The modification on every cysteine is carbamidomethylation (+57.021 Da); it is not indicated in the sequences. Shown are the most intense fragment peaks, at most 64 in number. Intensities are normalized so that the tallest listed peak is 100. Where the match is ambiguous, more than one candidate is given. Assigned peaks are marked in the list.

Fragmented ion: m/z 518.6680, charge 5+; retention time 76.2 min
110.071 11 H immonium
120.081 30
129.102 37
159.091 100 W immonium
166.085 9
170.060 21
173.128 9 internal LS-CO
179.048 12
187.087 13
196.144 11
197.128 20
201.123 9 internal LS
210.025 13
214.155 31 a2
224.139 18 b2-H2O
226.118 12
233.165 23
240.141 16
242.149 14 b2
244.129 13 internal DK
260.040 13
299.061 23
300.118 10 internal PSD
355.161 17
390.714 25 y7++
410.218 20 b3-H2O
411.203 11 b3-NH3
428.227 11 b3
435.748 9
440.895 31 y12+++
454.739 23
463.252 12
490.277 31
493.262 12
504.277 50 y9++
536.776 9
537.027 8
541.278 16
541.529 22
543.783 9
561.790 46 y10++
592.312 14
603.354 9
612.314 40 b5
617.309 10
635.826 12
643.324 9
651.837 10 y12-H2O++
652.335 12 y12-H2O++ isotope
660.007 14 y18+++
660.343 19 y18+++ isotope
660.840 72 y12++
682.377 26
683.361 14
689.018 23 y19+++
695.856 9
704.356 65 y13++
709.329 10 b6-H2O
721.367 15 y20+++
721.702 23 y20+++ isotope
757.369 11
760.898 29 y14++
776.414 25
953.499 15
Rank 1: QLWPSDVDKLSPTDNLPRGSRAH (99%)
Mods: none
Formula: C112H177N35O36
Mass error: -2.3 ppm
Explained intensity: 56%
Bond coverage: 10 of 22
Source protein: 2',3'-cyclic-nucleotide 3'-phosphodiesterase (CNP, P09543)
Position in protein: 308-330
Taxon: Homo sapiens
Measured neutral mass: 2588.304 Da
Termini: one end was not made by the enzyme
Order not shown by the fragments: Q1-L2, D6-K9, P12-T13, N15-L16, P17-H23

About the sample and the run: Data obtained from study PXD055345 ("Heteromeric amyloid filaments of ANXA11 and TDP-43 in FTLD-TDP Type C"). The sample material stems from Homo sapiens. The sample: material: prefrontal cortex, sarkosyl-insoluble filament extract; clinical group: FTLD-TDP type C; extract: sarkosyl-insoluble, chymotrypsin digest; fraction: 4. The enzyme used for digestion was chymotrypsin. Run on Q Exactive Plus, fragmented with HCD.